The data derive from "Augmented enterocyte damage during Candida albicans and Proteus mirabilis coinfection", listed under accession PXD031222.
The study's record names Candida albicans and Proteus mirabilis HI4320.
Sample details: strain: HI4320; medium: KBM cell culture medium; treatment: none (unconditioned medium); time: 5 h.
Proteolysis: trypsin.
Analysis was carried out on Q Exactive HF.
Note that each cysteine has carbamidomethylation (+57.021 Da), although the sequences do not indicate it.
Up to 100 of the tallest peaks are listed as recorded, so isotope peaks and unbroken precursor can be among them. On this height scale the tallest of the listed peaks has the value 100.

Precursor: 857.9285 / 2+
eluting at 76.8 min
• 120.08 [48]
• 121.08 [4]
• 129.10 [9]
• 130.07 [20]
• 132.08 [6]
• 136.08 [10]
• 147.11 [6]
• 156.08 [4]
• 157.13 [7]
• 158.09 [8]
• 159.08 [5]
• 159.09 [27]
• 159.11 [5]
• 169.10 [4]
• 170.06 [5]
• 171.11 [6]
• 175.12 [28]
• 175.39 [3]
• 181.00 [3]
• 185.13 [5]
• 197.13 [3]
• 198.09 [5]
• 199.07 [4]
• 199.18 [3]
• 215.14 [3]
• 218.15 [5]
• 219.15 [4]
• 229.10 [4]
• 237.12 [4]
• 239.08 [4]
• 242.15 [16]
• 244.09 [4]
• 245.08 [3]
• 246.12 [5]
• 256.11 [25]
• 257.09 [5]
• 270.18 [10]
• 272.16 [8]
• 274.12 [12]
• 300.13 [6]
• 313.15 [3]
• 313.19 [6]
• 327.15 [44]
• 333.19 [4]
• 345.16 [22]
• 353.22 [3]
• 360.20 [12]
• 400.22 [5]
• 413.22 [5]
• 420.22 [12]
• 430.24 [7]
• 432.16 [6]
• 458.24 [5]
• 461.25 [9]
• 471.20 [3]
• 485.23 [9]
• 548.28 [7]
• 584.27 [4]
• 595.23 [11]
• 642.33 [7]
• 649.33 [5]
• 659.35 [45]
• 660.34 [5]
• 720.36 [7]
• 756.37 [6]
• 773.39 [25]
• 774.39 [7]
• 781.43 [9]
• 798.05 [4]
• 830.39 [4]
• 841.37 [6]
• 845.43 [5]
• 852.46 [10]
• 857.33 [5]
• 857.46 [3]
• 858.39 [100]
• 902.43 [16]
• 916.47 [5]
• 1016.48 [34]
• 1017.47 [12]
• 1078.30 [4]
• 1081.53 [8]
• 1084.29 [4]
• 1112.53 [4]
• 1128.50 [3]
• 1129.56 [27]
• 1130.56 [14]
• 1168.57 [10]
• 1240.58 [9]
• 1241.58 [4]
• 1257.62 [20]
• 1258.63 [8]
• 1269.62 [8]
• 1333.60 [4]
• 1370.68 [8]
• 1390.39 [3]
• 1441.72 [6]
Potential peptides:
1. WSALQLNENPTTGQR [99%]
Elemental formula: C73H115N23O25
From protein: Lipoprotein (PMI2670, B4EY38)
Residues: 158-172
Organism: Proteus mirabilis
Order not shown by the fragments: W1-S2, P10-T11, G13-Q14
Matched peaks:
  157.13 internal-AL-CO
  158.09 y(1)-NH3
  159.08 internal-SA
  159.09 Imm-W
  175.12 y(1)
  185.13 internal-AL
  242.15 internal-LQ
  244.09 internal-NE
  246.12 a(2)
  256.11 b(2)-H2O
  272.16 internal-SAL
  274.12 b(2)
  313.15 internal-NPT
  313.19 internal-ALQ
  327.15 b(3)-H2O
  345.16 b(3)
  360.20 y(3)
  400.22 internal-SALQ
  430.24 a(4)
  458.24 b(4)
  461.25 y(4)
  642.33 y(6)-NH3
  659.35 y(6)
  756.37 y(7)-NH3
  773.39 y(7)
  774.39 y(7) iso1
  902.43 y(8)
  1016.48 y(9)
  1017.47 y(9) iso1
  1112.53 y(10)-NH3
  1129.56 y(10)
  1130.56 y(10) iso1
  1240.58 y(11)-NH3
  1241.58 y(11)-NH3 iso1
  1257.62 y(11)
  1258.63 y(11) iso1
  1370.68 y(12)
  1441.72 y(13)